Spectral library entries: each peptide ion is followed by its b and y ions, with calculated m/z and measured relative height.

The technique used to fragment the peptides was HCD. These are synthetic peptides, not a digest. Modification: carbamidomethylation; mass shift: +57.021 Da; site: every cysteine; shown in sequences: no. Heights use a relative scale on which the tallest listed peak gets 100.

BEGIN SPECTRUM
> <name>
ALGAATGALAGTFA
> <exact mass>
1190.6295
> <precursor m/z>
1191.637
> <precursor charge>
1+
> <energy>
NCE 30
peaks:
185.128 <4%> [b2]
237.123 <7%> [y2]
242.150 <12%> [b3]
313.187 <23%> [b4]
338.171 <1%> [y3]
384.224 <27%> [b5]
395.193 <4%> [y4]
466.230 <6%> [y5]
485.272 <27%> [b6]
542.293 <61%> [b7]
579.314 <8%> [y6]
613.330 <100%> [b8]
650.351 <2%> [y7]
707.372 <2%> [y8]
726.414 <48%> [b9]
797.452 <20%> [b10]
808.420 <3%> [y9]
854.473 <8%> [b11]
955.521 <3%> [b12]
END SPECTRUM

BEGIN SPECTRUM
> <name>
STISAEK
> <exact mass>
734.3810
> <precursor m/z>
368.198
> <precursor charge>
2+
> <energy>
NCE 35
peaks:
147.113 <44%> [y1]
189.087 <27%> [b2]
276.155 <31%> [y2]
347.193 <33%> [y3]
434.225 <100%> [y4]
547.309 <48%> [y5]
648.356 <5%> [y6]
END SPECTRUM

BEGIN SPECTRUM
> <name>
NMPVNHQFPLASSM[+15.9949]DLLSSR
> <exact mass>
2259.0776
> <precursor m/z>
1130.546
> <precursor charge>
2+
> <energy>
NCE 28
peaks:
343.143 <3%> [b3]
349.183 <4%> [y3]
442.212 <2%> [b4]
462.267 <3%> [y4]
575.351 <18%> [y5]
693.314 <18%> [b6]
821.372 <23%> [b7]
852.922 <10%> [y15^2+]
909.944 <12%> [y16^2+]
968.441 <31%> [b8]
999.974 <3%> [b18^2+]
1008.004 <100%> [y18^2+]
1011.478 <11%> [y9]
1073.525 <3%> [y19^2+]
1082.515 <4%> [y10]
1195.599 <3%> [y11]
1249.615 <3%> [b11]
1292.651 <40%> [y12]
1439.720 <20%> [y13]
1567.778 <10%> [y14]
END SPECTRUM

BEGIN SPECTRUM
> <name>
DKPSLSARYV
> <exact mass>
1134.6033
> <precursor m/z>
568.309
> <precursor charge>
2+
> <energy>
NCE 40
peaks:
244.129 <7%> [b2]
281.150 <3%> [y2]
341.182 <3%> [b3]
437.251 <3%> [y3]
446.748 <9%> [y8^2+]
508.288 <7%> [y4]
595.320 <35%> [y5]
708.404 <26%> [y6]
795.436 <61%> [y7]
892.489 <100%> [y8]
END SPECTRUM

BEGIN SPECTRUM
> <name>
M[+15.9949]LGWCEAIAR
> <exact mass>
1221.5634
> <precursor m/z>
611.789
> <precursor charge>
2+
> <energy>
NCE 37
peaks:
175.119 <22%> [y1]
246.156 <14%> [y2]
261.127 <38%> [b2]
318.148 <15%> [b3]
359.240 <9%> [y3]
360.179 <1%> [y6^2+]
430.277 <28%> [y4]
559.320 <25%> [y5]
719.350 <61%> [y6]
905.430 <32%> [y7]
962.451 <100%> [y8]
1075.535 <12%> [y9]
END SPECTRUM

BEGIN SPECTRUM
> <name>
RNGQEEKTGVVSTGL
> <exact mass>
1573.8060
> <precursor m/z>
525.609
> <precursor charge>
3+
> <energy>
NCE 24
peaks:
132.102 <62%> [y1]
189.123 <100%> [y2]
290.171 <31%> [y3]
377.203 <19%> [y4]
550.278 <69%> [b10^2+]
585.274 <12%> [b5]
599.812 <69%> [b11^2+]
643.328 <44%> [b12^2+]
693.852 <56%> [b13^2+]
714.317 <19%> [b6]
722.363 <62%> [b14^2+]
END SPECTRUM

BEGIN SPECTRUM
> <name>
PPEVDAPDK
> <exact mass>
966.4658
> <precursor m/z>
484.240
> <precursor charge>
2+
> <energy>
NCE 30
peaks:
147.113 <24%> [y1]
195.113 <6%> [b2]
262.140 <7%> [y2]
324.155 <8%> [b3]
359.193 <32%> [y3]
423.224 <6%> [b4]
430.230 <37%> [y4]
435.714 <100%> [y8^2+]
538.251 <29%> [b5]
545.257 <12%> [y5]
609.288 <24%> [b6]
644.325 <24%> [y6]
773.368 <24%> [y7]
821.368 <25%> [b8]
870.420 <72%> [y8]
END SPECTRUM

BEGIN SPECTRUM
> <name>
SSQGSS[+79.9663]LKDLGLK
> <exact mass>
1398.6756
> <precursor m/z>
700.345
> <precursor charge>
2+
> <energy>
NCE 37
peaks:
147.113 <83%> [y1]
175.071 <20%> [b2]
260.197 <20%> [y2]
303.130 <6%> [b3]
317.218 <44%> [y3]
360.151 <16%> [b4]
430.302 <100%> [y4]
545.329 <61%> [y5]
673.424 <37%> [y6]
786.508 <30%> [y7]
970.388 <4%> [b9]
1097.560 <10%> [y10]
END SPECTRUM

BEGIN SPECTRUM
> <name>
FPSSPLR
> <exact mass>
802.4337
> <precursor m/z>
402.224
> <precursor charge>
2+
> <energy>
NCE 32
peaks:
175.119 <12%> [y1]
245.128 <6%> [b2]
288.203 <1%> [y2]
328.690 <51%> [y6^2+]
385.256 <16%> [y3]
472.288 <29%> [y4]
559.320 <100%> [y5]
656.373 <35%> [y6]
END SPECTRUM

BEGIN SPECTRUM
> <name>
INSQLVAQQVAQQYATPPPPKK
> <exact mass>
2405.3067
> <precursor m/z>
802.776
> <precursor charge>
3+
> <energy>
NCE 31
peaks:
147.113 <8%> [y1]
228.134 <41%> [b2]
315.166 <15%> [b3]
372.261 <7%> [y3]
443.225 <21%> [b4]
469.313 <23%> [y4]
556.309 <8%> [b5]
566.366 <26%> [y5]
627.846 <2%> [y11^2+]
655.377 <4%> [b6]
663.419 <100%> [y6]
712.898 <2%> [y13^2+]
726.414 <2%> [b7]
764.466 <18%> [y7]
776.928 <6%> [y14^2+]
835.504 <14%> [y8]
840.957 <7%> [y15^2+]
854.473 <6%> [b8]
876.476 <25%> [y16^2+]
926.010 <23%> [y17^2+]
982.552 <17%> [y18^2+]
998.567 <18%> [y9]
1046.581 <5%> [y19^2+]
1081.600 <5%> [b10]
1090.097 <11%> [y20^2+]
1126.625 <15%> [y10]
1147.119 <5%> [y21^2+]
1254.684 <12%> [y11]
1325.721 <28%> [y12]
1424.790 <10%> [y13]
1552.848 <5%> [y14]
1680.907 <2%> [y15]
1751.944 <5%> [y16]
END SPECTRUM

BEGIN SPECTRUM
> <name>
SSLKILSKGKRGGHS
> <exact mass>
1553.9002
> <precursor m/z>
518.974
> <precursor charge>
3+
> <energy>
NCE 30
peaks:
106.050 <7%> [y1]
175.071 <11%> [b2]
349.688 <11%> [y7^2+]
413.736 <9%> [y8^2+]
416.250 <5%> [b4]
457.252 <20%> [y9^2+]
513.794 <46%> [y10^2+]
529.334 <14%> [b5]
570.336 <100%> [y11^2+]
634.383 <73%> [y12^2+]
656.907 <9%> [b13^2+]
690.925 <39%> [y13^2+]
698.369 <14%> [y7]
725.436 <21%> [b14^2+]
734.441 <11%> [y14^2+]
913.496 <5%> [y9]
END SPECTRUM